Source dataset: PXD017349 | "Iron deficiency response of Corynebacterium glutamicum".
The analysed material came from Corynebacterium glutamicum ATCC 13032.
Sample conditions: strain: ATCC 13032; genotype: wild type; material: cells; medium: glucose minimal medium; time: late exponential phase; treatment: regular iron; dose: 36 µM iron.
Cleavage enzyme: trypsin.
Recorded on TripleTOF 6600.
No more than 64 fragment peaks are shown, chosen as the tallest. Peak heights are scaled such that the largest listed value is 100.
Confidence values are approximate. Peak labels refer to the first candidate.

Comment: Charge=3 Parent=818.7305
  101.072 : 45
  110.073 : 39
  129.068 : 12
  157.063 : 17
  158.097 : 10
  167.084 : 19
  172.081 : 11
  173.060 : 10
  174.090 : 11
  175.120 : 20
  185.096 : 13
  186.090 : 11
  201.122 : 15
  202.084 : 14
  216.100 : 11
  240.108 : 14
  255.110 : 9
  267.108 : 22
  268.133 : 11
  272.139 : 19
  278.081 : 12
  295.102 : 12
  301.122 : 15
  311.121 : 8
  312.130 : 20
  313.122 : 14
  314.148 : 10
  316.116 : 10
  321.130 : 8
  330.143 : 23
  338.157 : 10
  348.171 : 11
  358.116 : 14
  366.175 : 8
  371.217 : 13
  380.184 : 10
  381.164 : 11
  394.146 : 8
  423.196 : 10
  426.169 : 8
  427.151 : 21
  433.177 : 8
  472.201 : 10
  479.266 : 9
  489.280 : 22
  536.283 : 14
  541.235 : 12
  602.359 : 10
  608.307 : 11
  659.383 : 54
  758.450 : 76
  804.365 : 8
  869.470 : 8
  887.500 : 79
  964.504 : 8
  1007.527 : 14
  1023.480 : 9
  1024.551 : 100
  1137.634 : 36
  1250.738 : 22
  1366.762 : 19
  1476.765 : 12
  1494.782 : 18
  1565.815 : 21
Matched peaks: 1024.551: y9+, 887.500: y8+, 758.450: y7+, 659.383: y6+, 101.072: immonium Q, 110.073: immonium H, 1137.634: y10+, 330.143: b3+, 1250.738: y11+, 489.280: y4+, 267.108: int. HE, 1565.815: y14+, 312.130: b3-H2O+, 175.120: y1+, 272.139: y2-NH3+, 1494.782: y13+, 201.122: int. TV, 1007.527: y9-NH3+, 202.084: b2+, 371.217: y7-NH3++, 1476.765: y13-H2O+, 174.090: a2+, 423.196: int. HEVG, 602.359: y5+, 316.116: int. AED, 314.148: int. GQQ, 869.470: y8-H2O+, 366.175: int. HEV
First choice: NSQMDGQQAEDLLHEVGITVNR - 99%
Bond coverage: 13 of 21
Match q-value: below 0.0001
Protein match: Serine hydroxymethyltransferase (glyA, Q93PM7)
Position in protein: 335-356
Protein's organism: Corynebacterium glutamicum
Precursor neutral mass: 2453.170 Da
Order not fixed by the main ion series: N1-S2, M4-Q8, E10-D11, T19-N21